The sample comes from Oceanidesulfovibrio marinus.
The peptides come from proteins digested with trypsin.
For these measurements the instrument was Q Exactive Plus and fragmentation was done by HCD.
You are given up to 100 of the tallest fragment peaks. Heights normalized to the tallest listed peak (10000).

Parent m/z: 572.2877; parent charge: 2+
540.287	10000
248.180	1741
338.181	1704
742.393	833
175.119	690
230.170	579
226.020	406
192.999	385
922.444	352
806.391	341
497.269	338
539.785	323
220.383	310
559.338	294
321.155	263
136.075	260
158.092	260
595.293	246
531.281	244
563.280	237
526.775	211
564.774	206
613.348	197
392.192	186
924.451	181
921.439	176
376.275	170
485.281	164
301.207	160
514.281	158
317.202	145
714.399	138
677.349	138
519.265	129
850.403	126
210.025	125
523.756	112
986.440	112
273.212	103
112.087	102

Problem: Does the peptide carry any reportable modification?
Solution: Yes. Modification(s): a TMT 6/10/11-plex tag on the N-terminus and oxidation on M4.

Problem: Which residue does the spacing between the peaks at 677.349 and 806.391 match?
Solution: The difference is 129.042, which corresponds to glutamate (E), residue mass 129.043.

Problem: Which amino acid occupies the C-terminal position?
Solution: Arginine, i.e. R.

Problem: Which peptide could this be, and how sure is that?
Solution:
#1 (tmt)-SGGM(ox)VEYR (near certain, 99%)

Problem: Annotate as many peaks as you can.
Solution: 175.119 [y1], 338.181 [y2], 317.202 [b1], 677.349 [b5], 806.391 [b6], 158.092 [y1-NH3], 321.155 [y2-NH3], 514.281 [b4-CH4SO], 613.348 [b5-CH4SO], 742.393 [b6-CH4SO], 540.287 [precursor-CH4SO(2+)], 563.280 [precursor-H2O(2+)], 112.087 [Imm-R-NH3], 136.075 [Imm-Y], 230.170 [tag ion]

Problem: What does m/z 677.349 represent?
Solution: For m/z 677.349, the assignment is b5: the first 5 residues (SGGMV), charge 1+.